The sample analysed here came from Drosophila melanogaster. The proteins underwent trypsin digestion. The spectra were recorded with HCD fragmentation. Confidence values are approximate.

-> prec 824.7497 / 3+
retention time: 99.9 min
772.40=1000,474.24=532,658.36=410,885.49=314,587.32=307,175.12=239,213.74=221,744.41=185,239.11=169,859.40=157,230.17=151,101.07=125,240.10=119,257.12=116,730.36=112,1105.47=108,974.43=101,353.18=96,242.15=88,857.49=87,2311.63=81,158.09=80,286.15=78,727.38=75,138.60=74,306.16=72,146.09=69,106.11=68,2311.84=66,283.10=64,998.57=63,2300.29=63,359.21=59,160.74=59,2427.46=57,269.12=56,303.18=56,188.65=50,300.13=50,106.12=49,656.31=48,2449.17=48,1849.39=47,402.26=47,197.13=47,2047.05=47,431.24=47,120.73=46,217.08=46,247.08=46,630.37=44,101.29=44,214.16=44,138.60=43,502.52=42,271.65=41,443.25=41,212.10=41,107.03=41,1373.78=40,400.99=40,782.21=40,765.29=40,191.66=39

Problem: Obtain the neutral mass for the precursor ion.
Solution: 2471.227 Da [(m/z − 1.00728) × 3].

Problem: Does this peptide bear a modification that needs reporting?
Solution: Modified: yes (a TMT 6/10/11-plex tag on the N-terminus).

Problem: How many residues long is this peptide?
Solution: 19 residues.

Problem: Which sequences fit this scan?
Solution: [TMT6plex]-EDIANLIQQLMDEGNQQQR - 0.99

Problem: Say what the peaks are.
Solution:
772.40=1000 [b5],474.24=532 [b2],658.36=410 [b4],885.49=314 [b6],587.32=307 [b3],175.12=239 [y1],213.74=221 [n/a],744.41=185 [a5],239.11=169 [n/a],859.40=157 [y7],230.17=151 [cleaved tag],101.07=125 [imm Q],240.10=119 [n/a],257.12=116 [int QQ],730.36=112 [y6],1105.47=108 [y9],974.43=101 [y8],353.18=96 [n/a],242.15=88 [int IQ],857.49=87 [a6],2311.63=81 [n/a],158.09=80 [y1-NH3],286.15=78 [y2-NH3],727.38=75 [n/a],138.60=74 [n/a],306.16=72 [n/a],146.09=69 [n/a],106.11=68 [n/a],2311.84=66 [n/a],283.10=64 [n/a],998.57=63 [b7],2300.29=63 [n/a],359.21=59 [b1],160.74=59 [n/a],2427.46=57 [n/a],269.12=56 [n/a],303.18=56 [y2],188.65=50 [n/a],300.13=50 [int GNQ],106.12=49 [n/a],656.31=48 [y5-NH3],2449.17=48 [n/a],1849.39=47 [n/a],402.26=47 [n/a],197.13=47 [n/a],2047.05=47 [n/a],431.24=47 [y3],120.73=46 [n/a],217.08=46 [n/a],247.08=46 [int MD],630.37=44 [a4],101.29=44 [n/a],214.16=44 [int IQ-CO],138.60=43 [n/a],502.52=42 [n/a],271.65=41 [n/a],443.25=41 [n/a],212.10=41 [n/a],107.03=41 [n/a],1373.78=40 [n/a],400.99=40 [n/a],782.21=40 [n/a],765.29=40 [n/a],191.66=39 [n/a]

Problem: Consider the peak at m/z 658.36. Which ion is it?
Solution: What appears at m/z 658.36 is b4, namely the first 4 residues (EDIA), charge 1+.

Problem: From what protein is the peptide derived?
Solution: LD13895p (velo, Q9VRY4), residues 1664 to 1682.

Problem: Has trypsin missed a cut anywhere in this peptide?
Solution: No site was missed.